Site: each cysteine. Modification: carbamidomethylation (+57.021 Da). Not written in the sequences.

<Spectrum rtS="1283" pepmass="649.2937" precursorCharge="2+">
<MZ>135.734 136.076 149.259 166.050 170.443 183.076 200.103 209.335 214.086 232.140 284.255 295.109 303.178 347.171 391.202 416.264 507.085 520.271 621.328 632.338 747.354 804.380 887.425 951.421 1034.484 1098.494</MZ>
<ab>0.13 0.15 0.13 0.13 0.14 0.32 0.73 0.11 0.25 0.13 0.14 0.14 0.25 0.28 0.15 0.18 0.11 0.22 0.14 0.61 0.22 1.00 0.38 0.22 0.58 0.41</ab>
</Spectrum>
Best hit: AQFM(+15.99)GDSELAGR
Certainty: 99%
Lower-ranked matches: none close
Molecular formula: C53H84N16O20S | Theoretical neutral mass: 1296.5769 Da | Intensity explained: 75% | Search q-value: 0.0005 | Order not shown by the fragments: A1-Q2, S7-E8, G11-R12
What each peak is:
| m/z | ion |
|---|---|
| 232.140 | y2 |
| 303.178 | y3 |
| 416.264 | y4 |
| 632.338 | y6 |
| 747.354 | y7 |
| 804.380 | y8 |
| 951.421 | y9 |
| 1098.494 | y10 |
| 200.103 | b2 |
| 347.171 | b3 |
| 887.425 | y9-CH4SO |
| 1034.484 | y10-CH4SO |
| 183.076 | b2-NH3 |
| 295.109 | FM(+15.99) internal |

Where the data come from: Experimental condition: organism: Plasmodium falciparum. Proteins were cut into peptides with trypsin. Fragmentation was done with HCD.